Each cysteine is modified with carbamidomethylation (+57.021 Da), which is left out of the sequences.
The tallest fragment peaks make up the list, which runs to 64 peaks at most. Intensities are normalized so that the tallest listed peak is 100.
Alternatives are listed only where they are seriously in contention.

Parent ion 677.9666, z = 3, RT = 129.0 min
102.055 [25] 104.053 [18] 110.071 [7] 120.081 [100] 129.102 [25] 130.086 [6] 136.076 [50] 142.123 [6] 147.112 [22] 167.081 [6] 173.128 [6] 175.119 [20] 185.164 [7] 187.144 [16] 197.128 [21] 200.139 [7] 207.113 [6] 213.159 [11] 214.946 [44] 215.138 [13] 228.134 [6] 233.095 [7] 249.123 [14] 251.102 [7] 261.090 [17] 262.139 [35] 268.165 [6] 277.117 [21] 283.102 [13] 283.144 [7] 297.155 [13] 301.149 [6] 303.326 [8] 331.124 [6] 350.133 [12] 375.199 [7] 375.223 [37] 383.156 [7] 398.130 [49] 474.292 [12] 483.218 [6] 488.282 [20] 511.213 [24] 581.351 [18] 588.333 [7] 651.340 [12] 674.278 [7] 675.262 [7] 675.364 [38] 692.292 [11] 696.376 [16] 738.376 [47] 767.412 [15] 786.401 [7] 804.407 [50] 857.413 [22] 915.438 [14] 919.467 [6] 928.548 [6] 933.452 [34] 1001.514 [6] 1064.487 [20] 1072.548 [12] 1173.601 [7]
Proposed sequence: EGNDLYFEMEESNVLDK
Estimated probability: 0.99
Also possible: n/a
Modified residues: none | Formula: C87H130N20O34S | Calculated monoisotopic mass: 2030.8779 Da | Residues the ladder does not order: E1-Y6, F7-E8
Assigned peaks:
102.06  a1+
104.05  imm. M
120.08  imm. F
129.10  y1-H2O+
130.09  y1-NH3+
136.08  imm. Y
147.11  y1+
185.16  internal VL-CO
213.16  internal VL
233.10  internal EM-CO
249.12  internal FE-CO
261.09  internal EM
262.14  y2+
277.12  internal FE
283.10  b3-H2O+
301.15  internal SNV
331.12  internal ESN
375.22  y3+
398.13  b4-H2O+
474.29  y4+
511.21  b5-H2O+
588.33  y5+
674.28  b6-H2O+
675.26  b6-NH3+
675.36  y6+
692.29  b6+
786.40  y7-H2O+
804.41  y7+
915.44  y8-H2O+
933.45  y8+
1064.49  y9+

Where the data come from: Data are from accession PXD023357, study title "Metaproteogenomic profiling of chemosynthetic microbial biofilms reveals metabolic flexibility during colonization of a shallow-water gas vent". Protease for the digest: trypsin.